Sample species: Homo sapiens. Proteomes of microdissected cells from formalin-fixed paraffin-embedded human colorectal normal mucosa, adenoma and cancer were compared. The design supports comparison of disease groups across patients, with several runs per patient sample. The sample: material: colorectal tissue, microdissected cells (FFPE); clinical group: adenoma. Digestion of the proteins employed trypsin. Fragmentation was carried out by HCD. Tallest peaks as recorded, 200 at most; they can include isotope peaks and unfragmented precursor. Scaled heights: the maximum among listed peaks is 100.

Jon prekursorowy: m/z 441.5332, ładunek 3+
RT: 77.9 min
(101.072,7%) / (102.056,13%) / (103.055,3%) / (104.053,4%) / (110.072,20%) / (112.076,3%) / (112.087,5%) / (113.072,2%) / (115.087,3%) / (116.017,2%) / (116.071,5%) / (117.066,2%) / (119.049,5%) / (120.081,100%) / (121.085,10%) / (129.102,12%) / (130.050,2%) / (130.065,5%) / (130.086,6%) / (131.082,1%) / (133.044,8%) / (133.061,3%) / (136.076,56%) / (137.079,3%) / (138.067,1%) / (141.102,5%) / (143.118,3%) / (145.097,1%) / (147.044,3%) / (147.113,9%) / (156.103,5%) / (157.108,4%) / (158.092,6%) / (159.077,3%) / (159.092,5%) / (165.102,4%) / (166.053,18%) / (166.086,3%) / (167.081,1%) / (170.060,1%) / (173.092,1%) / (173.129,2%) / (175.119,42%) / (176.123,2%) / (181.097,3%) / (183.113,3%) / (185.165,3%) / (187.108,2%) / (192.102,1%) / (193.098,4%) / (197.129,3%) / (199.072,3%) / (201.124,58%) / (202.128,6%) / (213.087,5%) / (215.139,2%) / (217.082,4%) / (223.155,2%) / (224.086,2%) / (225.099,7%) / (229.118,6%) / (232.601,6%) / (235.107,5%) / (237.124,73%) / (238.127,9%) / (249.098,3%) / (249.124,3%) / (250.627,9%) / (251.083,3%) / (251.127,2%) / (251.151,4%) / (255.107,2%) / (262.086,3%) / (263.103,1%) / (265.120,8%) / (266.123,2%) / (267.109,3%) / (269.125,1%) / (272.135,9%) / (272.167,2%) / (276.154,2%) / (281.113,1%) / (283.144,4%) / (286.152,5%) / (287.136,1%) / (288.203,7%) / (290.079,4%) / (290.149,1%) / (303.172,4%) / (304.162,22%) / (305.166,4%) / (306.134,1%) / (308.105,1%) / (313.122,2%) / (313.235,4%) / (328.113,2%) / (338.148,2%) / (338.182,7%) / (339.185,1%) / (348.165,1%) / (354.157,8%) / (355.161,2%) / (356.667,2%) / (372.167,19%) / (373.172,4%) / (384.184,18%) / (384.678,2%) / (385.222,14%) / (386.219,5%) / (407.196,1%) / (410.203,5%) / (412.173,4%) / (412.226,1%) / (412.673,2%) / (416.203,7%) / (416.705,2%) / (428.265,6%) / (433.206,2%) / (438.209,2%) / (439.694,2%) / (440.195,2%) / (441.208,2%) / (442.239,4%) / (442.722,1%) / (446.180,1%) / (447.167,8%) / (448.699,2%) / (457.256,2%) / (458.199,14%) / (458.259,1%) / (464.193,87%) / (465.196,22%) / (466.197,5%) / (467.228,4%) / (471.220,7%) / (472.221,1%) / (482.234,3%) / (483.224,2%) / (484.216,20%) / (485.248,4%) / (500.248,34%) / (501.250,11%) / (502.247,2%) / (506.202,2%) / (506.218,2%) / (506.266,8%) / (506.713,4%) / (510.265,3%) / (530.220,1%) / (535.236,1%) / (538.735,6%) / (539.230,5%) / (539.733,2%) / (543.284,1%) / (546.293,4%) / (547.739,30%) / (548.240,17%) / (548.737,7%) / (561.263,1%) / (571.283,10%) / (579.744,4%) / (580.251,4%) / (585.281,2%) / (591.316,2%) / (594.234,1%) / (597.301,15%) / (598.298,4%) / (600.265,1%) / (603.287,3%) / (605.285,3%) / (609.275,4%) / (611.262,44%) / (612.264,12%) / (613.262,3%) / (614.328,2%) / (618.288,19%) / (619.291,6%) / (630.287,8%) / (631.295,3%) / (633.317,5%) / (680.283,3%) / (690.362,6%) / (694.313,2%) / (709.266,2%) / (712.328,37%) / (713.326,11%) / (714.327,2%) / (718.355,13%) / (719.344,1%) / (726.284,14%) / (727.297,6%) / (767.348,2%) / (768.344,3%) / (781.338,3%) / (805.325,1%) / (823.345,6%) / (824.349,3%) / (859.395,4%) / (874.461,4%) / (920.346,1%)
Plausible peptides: {"DIRDPN[Deamidated]FC[Carbamidomethyl]ER": "99%"}
PTMs: deamidation on N6 and carbamidomethylation on C8; Elemental formula: C54H83N17O20S; Precursor error: +4.3 ppm; Explained intensity: 53%; Stretches of unproven order: D1-I2
What each peak is: 175.119: y1 +R | 304.162: y2 +E | 464.193: y3 +C[Carbamidomethyl] | 232.601: y3++ | 611.262: y4 +F | 306.134: y4++ | 726.284: y5 +N[Deamidated] | 823.345: y6 +P | 412.173: y6++ | 547.739: y8++ +RD | 229.118: b2 +DI | 385.222: b3 +R | 500.248: b4 +D | 250.627: b4++ | 597.301: b5 +P | 712.328: b6 +N[Deamidated] | 356.667: b6++ | 859.395: b7 +F | 157.108: y1-H2O | 158.092: y1-NH3 | 286.152: y2-H2O | 287.136: y2-NH3 | 446.180: y3-H2O | 447.167: y3-NH3 | 224.086: y3-NH3++ | 594.234: y4-NH3 | 709.266: y5-NH3 | 805.325: y6-H2O | 538.735: y8-H2O++ | 539.230: y8-NH3++ | 482.234: b4-H2O | 483.224: b4-NH3 | 290.149: b5-H2O++ | 694.313: b6-H2O | 201.124: a2 | 213.087: internal DP | 235.107: internal N[Deamidated]F-CO | 262.086: internal C[Carbamidomethyl]E-CO | 263.103: internal N[Deamidated]F | 272.135: internal RD | 290.079: internal C[Carbamidomethyl]E | 308.105: internal FC[Carbamidomethyl] | 328.113: internal DPN[Deamidated] | 484.216: internal RDPN[Deamidated] | 102.056: Imm-E | 112.087: Imm-R-NH3 | 120.081: Imm-F | 133.044: Imm-C(cam) | 121.085: Imm-F M+1 | 176.123: y1 M+1 | 202.128: a2 M+1 | 251.127: b4++ M+1 | 305.166: y2 M+1 | 412.673: y6++ M+1 | 465.196: y3 M+1 | 466.197: y3 M+2 | 501.250: b4 M+1 | 539.733: y8-NH3++ M+1 | 548.240: y8++ M+1 | 548.737: y8++ M+2 | 612.264: y4 M+1 | 713.326: b6 M+1 | 714.327: b6 M+2 | 824.349: y6 M+1